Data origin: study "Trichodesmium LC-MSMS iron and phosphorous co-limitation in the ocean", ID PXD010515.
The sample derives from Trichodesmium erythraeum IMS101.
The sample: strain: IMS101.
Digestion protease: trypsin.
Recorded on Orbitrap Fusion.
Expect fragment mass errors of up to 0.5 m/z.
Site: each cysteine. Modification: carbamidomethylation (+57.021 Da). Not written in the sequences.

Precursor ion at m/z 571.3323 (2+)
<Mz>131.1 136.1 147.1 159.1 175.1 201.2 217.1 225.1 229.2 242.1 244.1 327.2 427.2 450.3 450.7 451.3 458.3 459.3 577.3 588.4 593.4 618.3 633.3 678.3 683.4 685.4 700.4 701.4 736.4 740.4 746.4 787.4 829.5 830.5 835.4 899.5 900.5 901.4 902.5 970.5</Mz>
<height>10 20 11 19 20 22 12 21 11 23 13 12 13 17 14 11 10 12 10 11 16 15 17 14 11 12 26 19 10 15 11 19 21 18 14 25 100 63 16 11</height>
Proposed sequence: IQAEIEAIVR
P(correct): 0.99
Also possible: none found
Modified residues: none; Chemical formula: C50H88N14O16; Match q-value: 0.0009; Taxon: Trichodesmium erythraeum; Residues whose order the peaks leave open: I1-Q2, I5-E6, A7-V9
Peak identities: 175.1 = y_1, 458.3 = y_4, 700.4 = y_6, 829.5 = y_7, 900.5 = y_8, 450.7 = y_8++, 242.1 = b_2, 683.4 = y_6-NH3, 225.1 = b_2-NH3, 901.4 = y_8 isotope